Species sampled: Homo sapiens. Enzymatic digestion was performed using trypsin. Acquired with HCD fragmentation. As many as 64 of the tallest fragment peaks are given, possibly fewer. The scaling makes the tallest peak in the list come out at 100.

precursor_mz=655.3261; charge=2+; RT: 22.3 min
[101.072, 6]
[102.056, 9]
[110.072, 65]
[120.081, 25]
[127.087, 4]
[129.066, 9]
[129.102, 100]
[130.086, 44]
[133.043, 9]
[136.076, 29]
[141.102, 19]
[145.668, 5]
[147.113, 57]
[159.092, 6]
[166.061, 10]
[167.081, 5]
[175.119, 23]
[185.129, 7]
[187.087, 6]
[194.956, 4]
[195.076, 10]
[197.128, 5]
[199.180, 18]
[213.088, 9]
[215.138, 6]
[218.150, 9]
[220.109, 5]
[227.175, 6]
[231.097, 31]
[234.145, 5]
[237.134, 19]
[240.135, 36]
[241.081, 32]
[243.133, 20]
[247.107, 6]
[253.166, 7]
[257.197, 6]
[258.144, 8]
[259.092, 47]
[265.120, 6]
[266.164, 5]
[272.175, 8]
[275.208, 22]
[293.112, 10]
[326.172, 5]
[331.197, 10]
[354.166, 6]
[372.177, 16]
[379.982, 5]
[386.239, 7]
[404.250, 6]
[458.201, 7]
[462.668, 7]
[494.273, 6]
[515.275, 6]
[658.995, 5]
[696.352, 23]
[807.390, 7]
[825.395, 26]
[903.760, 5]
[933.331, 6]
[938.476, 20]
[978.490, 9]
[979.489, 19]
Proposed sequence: EELLEYEEKK
Confidence: 0.90
Monoisotopic mass: 1308.6449 Da | Precursor error: -5.5 ppm | Cleavages seen: 7 of 9 | From protein: Ubiquitin carboxyl-terminal hydrolase 5 (USP5, P45974) | Position in protein: 500-509 | Protein's organism: Homo sapiens | Precursor neutral mass: 1308.638 Da | Order not shown by the fragments: Y6-E7
Assignments: 147.113 [y1], 275.208 [y2], 404.250 [y3], 696.352 [y5], 825.395 [y6], 938.476 [y7], 259.092 [b2], 372.177 [b3], 129.102 [y1-H2O], 130.086 [y1-NH3], 257.197 [y2-H2O], 386.239 [y3-H2O], 515.275 [y4-H2O], 807.390 [y6-H2O], 241.081 [b2-H2O], 354.166 [b3-H2O], 102.056 [a1], 231.097 [a2], 136.076 [imm. Y]